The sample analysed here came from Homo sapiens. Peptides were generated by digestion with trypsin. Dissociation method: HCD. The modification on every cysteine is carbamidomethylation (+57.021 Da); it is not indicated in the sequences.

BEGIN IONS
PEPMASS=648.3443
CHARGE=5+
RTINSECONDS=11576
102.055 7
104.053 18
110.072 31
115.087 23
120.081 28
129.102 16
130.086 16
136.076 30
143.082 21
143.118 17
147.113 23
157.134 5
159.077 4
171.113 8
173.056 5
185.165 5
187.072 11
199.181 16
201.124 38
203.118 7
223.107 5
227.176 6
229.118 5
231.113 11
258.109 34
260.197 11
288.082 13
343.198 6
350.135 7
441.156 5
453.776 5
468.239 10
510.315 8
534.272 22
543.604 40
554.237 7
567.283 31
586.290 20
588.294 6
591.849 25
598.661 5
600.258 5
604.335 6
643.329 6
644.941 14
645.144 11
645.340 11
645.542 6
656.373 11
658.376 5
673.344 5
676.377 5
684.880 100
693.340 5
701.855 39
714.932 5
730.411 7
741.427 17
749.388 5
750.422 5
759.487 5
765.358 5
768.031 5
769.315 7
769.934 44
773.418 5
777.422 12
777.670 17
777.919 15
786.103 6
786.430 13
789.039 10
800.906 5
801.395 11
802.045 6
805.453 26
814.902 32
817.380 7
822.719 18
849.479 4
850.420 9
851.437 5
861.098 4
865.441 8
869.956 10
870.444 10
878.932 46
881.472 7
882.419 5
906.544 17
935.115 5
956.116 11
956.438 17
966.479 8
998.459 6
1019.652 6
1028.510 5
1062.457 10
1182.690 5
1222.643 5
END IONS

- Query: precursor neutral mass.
  A neutral mass of 3236.685 Da follows from (m/z − 1.00728) × 5.

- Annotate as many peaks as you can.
  102.06 [imm E], 104.05 [imm M], 110.07 [imm H], 120.08 [imm F], 129.10 [y1-H2O], 130.09 [y1-NH3], 136.08 [imm Y], 143.12 [int(LG-CO)], 147.11 [y1], 159.08 [int(GE-CO)], 171.11 [int(LG)], 173.06 [int(GD)], 187.07 [int(GE)], 258.11 [int(EAG)], 260.20 [y2], 350.14 [int(GEY)], 441.16 [b4], 453.78 [y7 2+], 468.24 [b13 3+], 510.32 [y8 2+], 543.60 [b15 3+], 554.24 [b5], 567.28 [b16 3+], 586.29 [b17 3+], 588.29 [b10 2+], 591.85 [y9 2+], 644.94 [parent-NH3 5+], 645.14 [parent-NH3 5+ M+1], 645.34 [parent-NH3 5+ M+2], 645.54 [parent-NH3 5+ M+3], 656.37 [y10 2+], 673.34 [b12 2+], 684.88 [y11 2+], 693.34 [b13-NH3 2+], 701.86 [b13 2+], 741.43 [y12 2+], 769.93 [y13 2+], 786.10 [y21 3+], 805.45 [y14 2+], 814.90 [b15 2+], 850.42 [b16 2+], 878.93 [b17 2+], 882.42 [b8], 906.54 [y7], 1028.51 [b20 2+], 1182.69 [y9]

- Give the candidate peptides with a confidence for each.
  MGDHLTNLHRLGGPEAGLGEYLFERLTLK (secure)

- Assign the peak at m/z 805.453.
  The peak at m/z 805.453 belongs to y14 2+, i.e. the last 14 residues (AGLGEYLFERLTLK), charge 2+.

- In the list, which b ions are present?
  b4, b5, b8, b10, b12, b13, b15, b16, b17 and b20.